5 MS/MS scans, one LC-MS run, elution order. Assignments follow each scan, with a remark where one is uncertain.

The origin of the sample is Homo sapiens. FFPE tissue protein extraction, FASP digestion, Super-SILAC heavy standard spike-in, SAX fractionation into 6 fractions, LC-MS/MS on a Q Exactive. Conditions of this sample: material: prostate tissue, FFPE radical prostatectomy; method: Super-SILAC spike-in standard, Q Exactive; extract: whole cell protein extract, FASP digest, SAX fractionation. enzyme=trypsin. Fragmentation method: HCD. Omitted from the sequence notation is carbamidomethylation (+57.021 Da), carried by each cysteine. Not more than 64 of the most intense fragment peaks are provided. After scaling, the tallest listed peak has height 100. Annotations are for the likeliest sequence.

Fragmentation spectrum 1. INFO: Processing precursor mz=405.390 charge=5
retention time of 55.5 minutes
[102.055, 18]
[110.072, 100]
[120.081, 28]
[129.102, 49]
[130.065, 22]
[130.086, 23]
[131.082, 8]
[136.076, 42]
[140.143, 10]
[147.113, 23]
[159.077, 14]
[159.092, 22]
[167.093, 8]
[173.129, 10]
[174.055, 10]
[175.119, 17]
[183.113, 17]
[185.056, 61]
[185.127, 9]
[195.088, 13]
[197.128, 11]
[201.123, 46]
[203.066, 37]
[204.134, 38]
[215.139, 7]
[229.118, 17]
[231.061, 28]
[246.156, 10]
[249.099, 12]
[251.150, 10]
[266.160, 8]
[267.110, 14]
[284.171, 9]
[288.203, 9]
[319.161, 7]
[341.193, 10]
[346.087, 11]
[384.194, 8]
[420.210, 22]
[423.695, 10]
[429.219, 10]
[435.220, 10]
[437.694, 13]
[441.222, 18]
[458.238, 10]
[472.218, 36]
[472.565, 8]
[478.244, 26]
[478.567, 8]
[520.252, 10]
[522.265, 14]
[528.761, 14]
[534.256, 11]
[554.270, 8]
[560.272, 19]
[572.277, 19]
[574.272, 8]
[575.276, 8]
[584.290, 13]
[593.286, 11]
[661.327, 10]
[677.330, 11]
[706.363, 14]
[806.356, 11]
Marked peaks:
  147.11 y1
  284.17 y2
  341.19 y3
  478.24 y4
  593.29 y5
  706.36 y6
  528.76 y10 2+
  522.27 y14 3+
  229.12 b2
  129.10 y1-H2O
  130.09 y1-NH3
  266.16 y2-H2O
  575.28 y5-H2O
  520.25 y10-NH3 2+
  584.29 y11-H2O 2+
  201.12 a2
  346.09 internal DDD
  102.06 E immonium
  110.07 H immonium
Shortlist: {"LDDDLEHQ(+0.98)GGHVLDHGHK": 0.65, "LDDDLEHQGGHVLDHGHK via the M+1 peak": 0.35}
The 1 Da shift has two readings: isotope or deamidation.
Organism: Homo sapiens

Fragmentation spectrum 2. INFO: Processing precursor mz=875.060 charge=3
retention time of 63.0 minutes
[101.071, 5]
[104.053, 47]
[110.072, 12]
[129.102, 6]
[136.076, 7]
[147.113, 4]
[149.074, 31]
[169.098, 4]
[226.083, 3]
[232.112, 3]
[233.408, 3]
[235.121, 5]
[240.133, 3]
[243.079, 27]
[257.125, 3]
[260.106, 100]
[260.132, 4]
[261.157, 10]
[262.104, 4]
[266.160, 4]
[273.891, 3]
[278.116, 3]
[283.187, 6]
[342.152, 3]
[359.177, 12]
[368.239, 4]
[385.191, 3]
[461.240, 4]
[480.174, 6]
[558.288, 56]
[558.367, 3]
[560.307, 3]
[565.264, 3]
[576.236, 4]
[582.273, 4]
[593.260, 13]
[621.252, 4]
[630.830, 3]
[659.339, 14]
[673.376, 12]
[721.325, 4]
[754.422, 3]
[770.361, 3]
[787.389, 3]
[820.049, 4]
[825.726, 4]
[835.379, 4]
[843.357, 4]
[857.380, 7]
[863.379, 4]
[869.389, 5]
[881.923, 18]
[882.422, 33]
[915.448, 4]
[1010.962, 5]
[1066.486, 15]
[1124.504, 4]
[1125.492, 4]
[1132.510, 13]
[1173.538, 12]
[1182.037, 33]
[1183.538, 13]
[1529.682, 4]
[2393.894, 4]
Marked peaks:
  147.11 y1
  261.16 y2
  461.24 y4
  558.29 y5
  659.34 y6
  787.39 y7
  915.45 y8
  881.92 y15 2+
  1010.96 y17 2+
  1132.51 y19 2+
  1182.04 y20 2+
  260.11 b2
  359.18 b3
  129.10 y1-H2O
  770.36 y7-NH3
  385.19 y7-H2O 2+
  1066.49 y18-NH3 2+
  1173.54 y20-NH3 2+
  243.08 b2-NH3
  342.15 b3-NH3
  232.11 a2
  169.10 internal PA
  235.12 internal PH
  257.13 internal QQ
  101.07 Q immonium
  104.05 M immonium
  110.07 H immonium
  882.42 y15 2+ iso1
Shortlist: {"MQVDQEEPHVEEQQQQTPAENK via the M+1 peak": 0.90}
Calculated monoisotopic mass: 2621.1664 Da; Organism: Homo sapiens

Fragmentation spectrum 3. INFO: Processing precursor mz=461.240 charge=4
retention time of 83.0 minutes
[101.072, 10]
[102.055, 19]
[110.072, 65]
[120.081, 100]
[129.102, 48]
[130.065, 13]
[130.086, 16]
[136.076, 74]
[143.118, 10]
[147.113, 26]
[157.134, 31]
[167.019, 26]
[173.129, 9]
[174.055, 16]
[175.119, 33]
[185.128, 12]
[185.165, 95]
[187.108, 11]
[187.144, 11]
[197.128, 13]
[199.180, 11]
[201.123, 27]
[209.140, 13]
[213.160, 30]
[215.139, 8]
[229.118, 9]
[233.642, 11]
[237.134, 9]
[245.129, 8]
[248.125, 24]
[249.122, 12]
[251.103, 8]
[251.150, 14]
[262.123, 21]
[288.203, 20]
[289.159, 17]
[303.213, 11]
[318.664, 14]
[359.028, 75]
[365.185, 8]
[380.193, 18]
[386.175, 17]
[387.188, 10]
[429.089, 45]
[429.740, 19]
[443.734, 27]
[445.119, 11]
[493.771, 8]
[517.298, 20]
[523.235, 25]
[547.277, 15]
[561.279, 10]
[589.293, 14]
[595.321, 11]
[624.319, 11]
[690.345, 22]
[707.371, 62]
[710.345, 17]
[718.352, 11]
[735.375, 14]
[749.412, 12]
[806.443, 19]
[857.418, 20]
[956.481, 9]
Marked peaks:
  175.12 y1
  303.21 y2
  233.64 y3 2+
  595.32 y4
  710.35 y5
  857.42 y6
  956.48 y7
  547.28 y8 2+
  365.19 y8 3+
  386.18 b3
  523.24 b4
  262.12 b4 2+
  318.66 b5 2+
  749.41 b6
  443.73 b7 2+
  624.32 b10 2+
  289.16 y4-H2O 2+
  102.06 E immonium
  110.07 H immonium
  120.08 F immonium
  136.08 Y immonium
Shortlist: {"NRN(+0.98)HLLHVFDEYKR": 0.55, "N(+0.98)RNHLLHVFDEYKR": 0.40}
Localization is not certain.
Organism: Homo sapiens

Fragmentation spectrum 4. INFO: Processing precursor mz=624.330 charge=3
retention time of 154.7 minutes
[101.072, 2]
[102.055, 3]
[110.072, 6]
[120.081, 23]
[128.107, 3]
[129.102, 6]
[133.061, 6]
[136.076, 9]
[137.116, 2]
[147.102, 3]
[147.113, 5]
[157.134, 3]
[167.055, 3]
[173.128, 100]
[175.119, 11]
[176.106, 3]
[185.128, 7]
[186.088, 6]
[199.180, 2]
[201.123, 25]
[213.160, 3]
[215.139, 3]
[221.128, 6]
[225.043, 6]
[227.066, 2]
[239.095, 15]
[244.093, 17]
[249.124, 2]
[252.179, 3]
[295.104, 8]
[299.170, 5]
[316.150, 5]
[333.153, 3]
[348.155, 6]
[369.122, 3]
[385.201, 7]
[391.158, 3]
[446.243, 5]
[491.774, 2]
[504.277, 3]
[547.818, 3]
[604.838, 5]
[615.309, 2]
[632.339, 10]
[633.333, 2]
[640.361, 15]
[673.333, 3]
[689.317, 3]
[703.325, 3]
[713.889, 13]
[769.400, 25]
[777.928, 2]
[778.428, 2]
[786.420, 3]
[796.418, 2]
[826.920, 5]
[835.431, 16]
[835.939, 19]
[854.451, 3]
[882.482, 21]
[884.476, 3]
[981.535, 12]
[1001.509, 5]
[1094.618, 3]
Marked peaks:
  175.12 y1
  504.28 y4
  632.34 y5
  769.40 y6
  385.20 y6 2+
  882.48 y7
  981.54 y8
  1094.62 y9
  547.82 y9 2+
  604.84 y10 2+
  640.36 y11 2+
  713.89 y12 2+
  777.93 y13 2+
  835.43 y14 2+
  201.12 b2
  316.15 b3
  615.31 y5-NH3
  826.92 y14-NH3 2+
  173.13 a2
  186.09 internal AN
  213.16 internal LV
  244.09 internal DQ
  299.17 internal ANL
  333.15 internal FAN
  391.16 internal DQF
  446.24 internal FANL
  101.07 Q immonium
  102.06 E immonium
  110.07 H immonium
  120.08 F immonium
  778.43 y13 2+ iso1
  835.94 y14 2+ iso1
Shortlist: {"SIDQFANLVLHQTVER via the M+1 peak": 0.85}
Calculated monoisotopic mass: 1868.9745 Da; Organism: Homo sapiens

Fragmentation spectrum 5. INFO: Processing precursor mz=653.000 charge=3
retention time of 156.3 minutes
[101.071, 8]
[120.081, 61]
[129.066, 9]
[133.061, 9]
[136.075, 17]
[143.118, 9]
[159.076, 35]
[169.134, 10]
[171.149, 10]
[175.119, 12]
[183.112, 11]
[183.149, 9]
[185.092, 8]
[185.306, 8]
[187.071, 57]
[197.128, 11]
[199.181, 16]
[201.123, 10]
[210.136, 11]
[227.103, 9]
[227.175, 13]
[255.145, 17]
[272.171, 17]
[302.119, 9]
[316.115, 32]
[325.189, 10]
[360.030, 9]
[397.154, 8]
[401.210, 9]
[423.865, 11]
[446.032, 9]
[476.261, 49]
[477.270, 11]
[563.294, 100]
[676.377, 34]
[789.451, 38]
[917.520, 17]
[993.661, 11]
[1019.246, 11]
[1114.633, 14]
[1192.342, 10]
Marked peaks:
  175.12 y1
  272.17 y2
  476.26 y4
  563.29 y5
  676.38 y6
  917.52 y8
  187.07 b2
  316.12 b3
  255.15 y2-NH3
  159.08 a2
  169.13 internal PV-CO
  183.11 internal LS-H2O
  197.13 internal PV
  199.18 internal LL-CO
  201.12 internal LS
  227.18 internal LL
  325.19 internal PVQ
  101.07 Q immonium
  120.08 F immonium
Shortlist: {"GEELGGGQDPVQLLSGFPR via the M+1 peak": 0.90}
Calculated monoisotopic mass: 1954.9749 Da; Organism: Homo sapiens